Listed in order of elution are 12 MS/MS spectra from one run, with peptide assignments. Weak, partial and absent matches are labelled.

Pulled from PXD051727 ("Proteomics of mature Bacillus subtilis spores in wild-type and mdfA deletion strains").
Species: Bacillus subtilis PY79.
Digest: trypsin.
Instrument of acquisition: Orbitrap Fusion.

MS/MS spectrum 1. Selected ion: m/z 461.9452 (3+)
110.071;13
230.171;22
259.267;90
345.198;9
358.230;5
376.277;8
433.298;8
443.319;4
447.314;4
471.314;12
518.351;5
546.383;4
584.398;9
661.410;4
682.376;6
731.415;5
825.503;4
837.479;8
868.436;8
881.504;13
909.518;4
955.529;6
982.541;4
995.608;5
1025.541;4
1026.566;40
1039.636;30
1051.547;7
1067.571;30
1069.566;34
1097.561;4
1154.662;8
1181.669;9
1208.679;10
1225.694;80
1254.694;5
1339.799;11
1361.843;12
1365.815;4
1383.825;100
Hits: none found

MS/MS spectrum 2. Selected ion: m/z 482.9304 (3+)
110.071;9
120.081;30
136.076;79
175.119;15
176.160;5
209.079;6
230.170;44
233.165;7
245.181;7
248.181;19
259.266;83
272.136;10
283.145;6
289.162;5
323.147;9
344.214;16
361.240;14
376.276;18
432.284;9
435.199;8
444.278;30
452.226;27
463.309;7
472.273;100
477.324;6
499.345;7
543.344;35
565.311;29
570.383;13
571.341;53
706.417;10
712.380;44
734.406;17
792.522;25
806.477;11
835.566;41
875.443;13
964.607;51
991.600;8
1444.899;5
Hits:
#1 [TMT6plex]-GGQVYFLYNR as its M+1 isotope [0.99]
Formula: C65[13C]4H101N16[15N]O17 | Backbone bonds with an ion: 8 of 9 | From protein: Transcription-repair-coupling factor (mfd, P37474)
Fragment matches:
mz,ion
175.119,y1
289.162,y2
452.226,y3
565.311,y4
712.380,y5
875.443,y6
344.214,b2
472.273,b3
571.341,b4
734.406,b5
272.136,y2-NH3
435.199,y3-NH3
444.278,a3
543.344,a4
120.081,imm(F)
136.076,imm(Y)
230.170,cleaved tag

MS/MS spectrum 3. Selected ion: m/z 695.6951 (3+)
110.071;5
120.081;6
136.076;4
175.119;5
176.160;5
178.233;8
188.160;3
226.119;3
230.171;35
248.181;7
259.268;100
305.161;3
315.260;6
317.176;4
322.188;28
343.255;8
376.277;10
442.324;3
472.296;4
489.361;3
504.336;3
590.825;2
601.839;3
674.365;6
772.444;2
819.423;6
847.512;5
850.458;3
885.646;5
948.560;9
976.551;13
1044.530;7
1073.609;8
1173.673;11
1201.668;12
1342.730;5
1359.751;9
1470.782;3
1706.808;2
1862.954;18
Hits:
#1 [TMT6plex]-MK[TMT6plex]EEPQWM[Oxidation]LDFR as its M+1 isotope [0.95]
Formula: C88[13C]8H148N20[15N]2O25S2 | Backbone bonds with an ion: 6 of 11 | From protein: Iron-sulfur cluster assembly protein SufB (sufB, O32162)
Fragment matches:
mz,ion
175.119,y1
322.188,y2
847.512,b3
976.551,b4
1073.609,b5
1201.668,b6
305.161,y2-NH3
1044.530,y8-CH4SO
1470.782,b8-CH4SO
948.560,a4
1173.673,a6
120.081,imm(F)
230.171,cleaved tag

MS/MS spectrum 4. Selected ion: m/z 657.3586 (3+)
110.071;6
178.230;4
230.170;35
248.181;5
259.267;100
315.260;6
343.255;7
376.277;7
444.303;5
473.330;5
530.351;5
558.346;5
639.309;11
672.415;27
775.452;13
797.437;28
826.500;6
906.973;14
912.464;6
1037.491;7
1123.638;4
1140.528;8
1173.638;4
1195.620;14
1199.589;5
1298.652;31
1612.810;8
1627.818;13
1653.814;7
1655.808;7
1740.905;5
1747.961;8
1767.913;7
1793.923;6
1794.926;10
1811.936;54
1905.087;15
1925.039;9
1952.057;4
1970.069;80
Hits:
#1 [TMT6plex]-LTLDVWTDGSTGPK[TMT6plex], carrying a sodium ion in place of a proton (+21.982 Da) at an undetermined site [0.90]
From protein: DNA-directed RNA polymerase subunit alpha (rpoA, P20429)
Fragment matches:
mz,ion
376.277,y1
473.330,y2
530.351,y3
775.452,y6
912.464,y7
1199.589,y9
1298.652,y10
1627.818,y13
343.255,b1
444.303,b2
672.415,b4
1195.620,b8
315.260,a1
1970.069,prec
230.170,cleaved tag

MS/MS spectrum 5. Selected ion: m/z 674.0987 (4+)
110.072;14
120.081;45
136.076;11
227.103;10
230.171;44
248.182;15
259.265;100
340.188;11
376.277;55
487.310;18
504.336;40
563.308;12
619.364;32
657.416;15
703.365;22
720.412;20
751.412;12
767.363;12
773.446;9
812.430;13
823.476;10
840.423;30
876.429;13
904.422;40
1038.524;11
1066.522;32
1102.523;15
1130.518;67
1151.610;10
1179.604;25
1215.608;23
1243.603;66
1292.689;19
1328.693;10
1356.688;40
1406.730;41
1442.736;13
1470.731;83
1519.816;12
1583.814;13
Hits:
#1 [TMT6plex]-M[Oxidation]FQDHPELLNIFNQTN[Deamidated]QK[TMT6plex] as its M+1 isotope [0.50]
#2 [TMT6plex]-M[Oxidation]FQDHPELLNIFN[Deamidated]QTN[Deamidated]QK[TMT6plex] [0.25]
#3 [TMT6plex]-M[Oxidation]FQDHPELLNIFNQ[Deamidated]TN[Deamidated]QK[TMT6plex] [0.10]
From protein: Flavohemoprotein (hmp, P49852)
Fragment matches, assuming the first:
mz,ion
376.277,y1
504.336,y2
619.364,y3
720.412,y4
767.363,b4
904.422,b5
1130.518,b7
1243.603,b8
1356.688,b9
1470.731,b10
1583.814,b11
487.310,y2-NH3
703.365,b4-CH4SO
840.423,b5-CH4SO
1066.522,b7-CH4SO
1179.604,b8-CH4SO
1292.689,b9-CH4SO
1406.730,b10-CH4SO
1519.816,b11-CH4SO
876.429,a5
1102.523,a7
1215.608,a8
1328.693,a9
1442.736,a10
227.103,int(PE)
340.188,int(PEL)
110.072,imm(H)
120.081,imm(F)
230.171,cleaved tag

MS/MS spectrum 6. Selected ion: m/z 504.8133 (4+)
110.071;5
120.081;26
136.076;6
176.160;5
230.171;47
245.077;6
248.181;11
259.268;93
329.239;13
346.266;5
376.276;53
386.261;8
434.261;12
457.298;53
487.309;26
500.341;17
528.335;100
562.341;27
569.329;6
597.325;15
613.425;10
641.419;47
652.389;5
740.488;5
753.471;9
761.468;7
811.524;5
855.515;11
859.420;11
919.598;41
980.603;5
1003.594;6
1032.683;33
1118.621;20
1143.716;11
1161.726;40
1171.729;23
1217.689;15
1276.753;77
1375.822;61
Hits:
#1 [TMT6plex]-VQAIVN[Deamidated]ELK[TMT6plex]GEK[TMT6plex] [0.99]
Formula: C82[13C]12H161N18[15N]3O26 | Backbone bonds with an ion: 10 of 11 | From protein: Transcription termination/antitermination protein NusA (nusA, P32727)
Fragment matches:
mz,ion
376.276,y1
562.341,y3
919.598,y4
1032.683,y5
1161.726,y6
1276.753,y7
1375.822,y8
329.239,b1
457.298,b2
528.335,b3
641.419,b4
740.488,b5
855.515,b6
487.309,y2-H2O
1143.716,y6-H2O
500.341,a3
613.425,a4
245.077,int(N[Deamidated]E)
230.171,cleaved tag

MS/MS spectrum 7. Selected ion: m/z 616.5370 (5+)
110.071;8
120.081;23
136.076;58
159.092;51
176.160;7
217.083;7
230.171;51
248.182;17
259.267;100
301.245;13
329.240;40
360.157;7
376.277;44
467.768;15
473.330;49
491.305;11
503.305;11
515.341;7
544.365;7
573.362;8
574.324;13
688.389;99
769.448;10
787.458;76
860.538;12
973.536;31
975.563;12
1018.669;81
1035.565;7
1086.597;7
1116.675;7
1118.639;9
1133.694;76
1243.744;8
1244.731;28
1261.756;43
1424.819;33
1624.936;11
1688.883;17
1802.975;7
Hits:
#1 [TMT6plex]-VPFDVWYSETSLYQN[Deamidated]GK[TMT6plex]IDK[TMT6plex] as its M+1 isotope [0.90]
Formula: C135[13C]12H220N27[15N]3O41 | Backbone bonds with an ion: 12 of 19 | From protein: Arginine--tRNA ligase (argS, P46906)
Fragment matches:
mz,ion
376.277,y1
491.305,y2
1018.669,y5
1133.694,y6
1261.756,y7
1424.819,y8
1624.936,y10
329.240,b1
573.362,b3
688.389,b4
787.458,b5
973.536,b6
1116.675,y6-NH3
1243.744,y7-H2O
1244.731,y7-NH3
301.245,a1
217.083,int(SE)
360.157,int(PFD)
120.081,imm(F)
136.076,imm(Y)
159.092,imm(W)
230.171,cleaved tag

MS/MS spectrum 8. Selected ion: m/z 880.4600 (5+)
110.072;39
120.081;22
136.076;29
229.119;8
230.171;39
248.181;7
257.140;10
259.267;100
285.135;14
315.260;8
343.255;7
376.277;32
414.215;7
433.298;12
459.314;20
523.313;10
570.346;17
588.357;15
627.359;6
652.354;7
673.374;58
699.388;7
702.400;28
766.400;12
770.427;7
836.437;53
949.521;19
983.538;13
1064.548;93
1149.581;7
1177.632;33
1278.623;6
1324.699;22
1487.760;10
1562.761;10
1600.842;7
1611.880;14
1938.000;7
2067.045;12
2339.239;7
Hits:
#1 [TMT6plex]-LNTDYIDLFYIHFPDEHTPK[TMT6plex]DEAVNALNEM[Oxidation]K[TMT6plex] as its M+2 isotope [0.45]
#2 [TMT6plex]-LNTDYIDLFYIHFPDEHTPK[TMT6plex]DEAVN[Deamidated]ALNEM[Oxidation]K[TMT6plex] as its M+1 isotope [0.40]
#3 something unlisted [0.15]
From protein: Aldo-keto reductase IolS (iolS, P46336)
Fragment matches, assuming the first:
mz,ion
376.277,y1
523.313,y2
652.354,y3
766.400,y4
343.255,b1
673.374,b4
836.437,b5
949.521,b6
1064.548,b7
1177.632,b8
1324.699,b9
1487.760,b10
1600.842,b11
1149.581,b25^3+
459.314,y2-CH4SO
588.357,y3-CH4SO
702.400,y4-CH4SO
315.260,a1
229.119,int(ID)
257.140,int(HF-CO)
285.135,int(HF)
414.215,int(YIH)
570.346,int(PK[TMT6plex]D)
699.388,int(PK[TMT6plex]DE)
770.427,int(PK[TMT6plex]DEA)
110.072,imm(H)
120.081,imm(F)
136.076,imm(Y)
230.171,cleaved tag

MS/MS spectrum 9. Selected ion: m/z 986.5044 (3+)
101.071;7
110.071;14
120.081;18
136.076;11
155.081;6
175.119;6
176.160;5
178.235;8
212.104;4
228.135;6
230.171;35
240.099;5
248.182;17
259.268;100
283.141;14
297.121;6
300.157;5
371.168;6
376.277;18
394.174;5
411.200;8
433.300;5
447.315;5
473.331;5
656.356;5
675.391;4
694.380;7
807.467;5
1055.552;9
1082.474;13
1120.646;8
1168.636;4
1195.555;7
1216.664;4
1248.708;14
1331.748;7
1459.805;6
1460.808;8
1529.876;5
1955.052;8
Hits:
#1 [TMT6plex]-VC[Carbamidomethyl]TFN[Deamidated]DDIQ[Deamidated]GTGAVSLAAVLSC[Carbamidomethyl]AK[TMT6plex] [0.50]
#2 [TMT6plex]-VC[Carbamidomethyl]TFN[Deamidated]DDIQGTGAVSLAAVLSC[Carbamidomethyl]AK[TMT6plex] as its M+1 isotope [0.30]
#3 something unlisted [0.20]
From protein: NAD-dependent malic enzyme 3 (malS, O34389)
Fragment matches, assuming the first:
mz,ion
376.277,y1
447.315,y2
694.380,y4
807.467,y5
1082.474,b7
1195.555,b8
228.135,int(GAV)
300.157,int(IQ[Deamidated]G)
120.081,imm(F)
230.171,cleaved tag

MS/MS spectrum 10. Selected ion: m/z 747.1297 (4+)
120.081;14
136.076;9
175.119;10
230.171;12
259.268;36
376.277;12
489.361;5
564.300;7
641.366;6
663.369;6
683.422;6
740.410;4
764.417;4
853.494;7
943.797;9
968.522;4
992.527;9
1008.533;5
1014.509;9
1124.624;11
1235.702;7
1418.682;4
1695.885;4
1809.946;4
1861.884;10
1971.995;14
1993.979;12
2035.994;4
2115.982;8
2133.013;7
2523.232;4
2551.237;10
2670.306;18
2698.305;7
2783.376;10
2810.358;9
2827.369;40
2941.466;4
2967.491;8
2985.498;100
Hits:
#1 [TMT6plex]-GYGGVTIDFEQVSAADRDLFTGFLR with a sodium ion in place of a proton (+21.982 Da) (unlocalised) [0.90]
From protein: Putative sporulation-specific glycosylase YdhD (ydhD, O05495)
Fragment matches:
mz,ion
175.119,y1
740.410,y6
853.494,y7
968.522,y8
1124.624,y9
1695.885,y15
1971.995,y17
564.300,b4
663.369,b5
764.417,b6
1014.509,b8
1418.682,b11
1861.884,b16
2133.013,b18
2551.237,b22
2698.305,b23
2115.982,b18-NH3
2523.232,a22
2670.306,a23
2985.498,prec
120.081,imm(F)
136.076,imm(Y)
230.171,cleaved tag

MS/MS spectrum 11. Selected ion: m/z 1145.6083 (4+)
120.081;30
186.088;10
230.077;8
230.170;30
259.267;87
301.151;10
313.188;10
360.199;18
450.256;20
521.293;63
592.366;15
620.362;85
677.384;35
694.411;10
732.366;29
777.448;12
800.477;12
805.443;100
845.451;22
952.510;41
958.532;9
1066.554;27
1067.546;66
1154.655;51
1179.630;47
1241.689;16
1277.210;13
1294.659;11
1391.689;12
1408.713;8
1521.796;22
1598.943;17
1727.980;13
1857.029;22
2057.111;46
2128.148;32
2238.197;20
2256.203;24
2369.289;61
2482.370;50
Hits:
#1 [TMT6plex]-GYAVGQFNLN[Deamidated]NLEFTQAILQAAEEEK[TMT6plex]SPVILGVSEGAGR [0.70]
#2 [TMT6plex]-GYAVGQFNLNN[Deamidated]LEFTQAILQAAEEEK[TMT6plex]SPVILGVSEGAGR [0.15]
#3 something unlisted [0.15]
From protein: Probable fructose-bisphosphate aldolase (fbaA, P13243)
Fragment matches, assuming the first:
mz,ion
360.199,y4
732.366,y8
845.451,y9
958.532,y10
1154.655,y12
1241.689,y13
1598.943,y14
1727.980,y15
1857.029,y16
2057.111,y18
2128.148,y19
2256.203,y20
2369.289,y21
2482.370,y22
1277.210,y23^2+
450.256,b2
521.293,b3
620.362,b4
677.384,b5
805.443,b6
952.510,b7
1066.554,b8
1179.630,b9
1294.659,b10
1408.713,b11
1521.796,b12
2238.197,y20-H2O
1391.689,b11-NH3
592.366,a4
777.448,a6
186.088,int(GQ)
230.077,int(N[Deamidated]N)
301.151,int(TQA)
313.188,int(QAI)
120.081,imm(F)
230.170,cleaved tag

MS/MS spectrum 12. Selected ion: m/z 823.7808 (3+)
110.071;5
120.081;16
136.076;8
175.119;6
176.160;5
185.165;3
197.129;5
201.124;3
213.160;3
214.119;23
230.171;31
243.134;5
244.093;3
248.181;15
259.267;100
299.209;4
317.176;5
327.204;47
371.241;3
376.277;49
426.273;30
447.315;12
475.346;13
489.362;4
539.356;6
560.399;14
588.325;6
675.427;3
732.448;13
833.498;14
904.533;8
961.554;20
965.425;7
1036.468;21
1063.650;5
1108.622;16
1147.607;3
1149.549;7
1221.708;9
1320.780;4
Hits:
#1 [TMT6plex]-VM[Oxidation]ENMDAIIEFVDQLVK[TMT6plex] as its M+1 isotope [0.40]
#2 [TMT6plex]-VMENM[Oxidation]DAIIEFVDQLVK[TMT6plex] as its M+1 isotope [0.35]
#3 something unlisted [0.25]
Fragment matches, assuming the first:
mz,ion
376.277,y1
475.346,y2
965.425,b6
1036.468,b7
1149.549,b8
120.081,imm(F)
230.171,cleaved tag